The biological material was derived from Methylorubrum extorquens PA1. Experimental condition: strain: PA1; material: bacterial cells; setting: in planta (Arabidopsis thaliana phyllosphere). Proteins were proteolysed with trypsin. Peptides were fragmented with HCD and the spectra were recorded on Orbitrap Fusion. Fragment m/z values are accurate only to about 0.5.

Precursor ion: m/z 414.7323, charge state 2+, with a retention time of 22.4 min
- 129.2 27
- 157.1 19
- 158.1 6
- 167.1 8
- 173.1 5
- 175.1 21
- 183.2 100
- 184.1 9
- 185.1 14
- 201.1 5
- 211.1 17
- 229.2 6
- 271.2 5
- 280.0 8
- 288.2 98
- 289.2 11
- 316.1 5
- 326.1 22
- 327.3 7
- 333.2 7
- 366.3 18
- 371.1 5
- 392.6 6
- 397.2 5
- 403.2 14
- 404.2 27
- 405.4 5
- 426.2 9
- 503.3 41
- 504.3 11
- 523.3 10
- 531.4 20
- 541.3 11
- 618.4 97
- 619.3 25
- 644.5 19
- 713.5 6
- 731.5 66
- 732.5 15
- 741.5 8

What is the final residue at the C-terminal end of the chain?
R, arginine.

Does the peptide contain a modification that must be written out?
Modifications to report: none.

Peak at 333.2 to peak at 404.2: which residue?
The residue matching the gap of 71.0 is alanine (A), residue mass 71.0.

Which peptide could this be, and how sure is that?
PIDVASAR
ID confidence: 0.99

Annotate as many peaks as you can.
m/z 157.1: y_1-H2O
m/z 175.1: y_1
m/z 183.2: a_2
m/z 211.1: b_2
m/z 229.2: y_2-NH3
m/z 316.1: y_3-NH3
m/z 326.1: b_3
m/z 333.2: y_3
m/z 366.3: y_7^2
m/z 397.2: a_4
m/z 404.2: y_4
m/z 503.3: y_5
m/z 504.3: y_5 iso1
m/z 618.4: y_6
m/z 619.3: y_6 iso1
m/z 713.5: y_7-H2O
m/z 731.5: y_7
m/z 732.5: y_7 iso1

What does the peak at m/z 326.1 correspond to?
mz=326.1; ion=b_3; description=the first 3 residues (PID), charge 1+

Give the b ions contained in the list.
b2 and b3.

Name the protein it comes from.
PhoH-like protein (BK022_10505, A0A1S1P159), residues 2 to 9 (other genes whose proteins hold it: 2).

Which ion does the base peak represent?
Ion a_2 is the peak at m/z 183.2: the first 2 residues (PI), charge 1+, minus CO.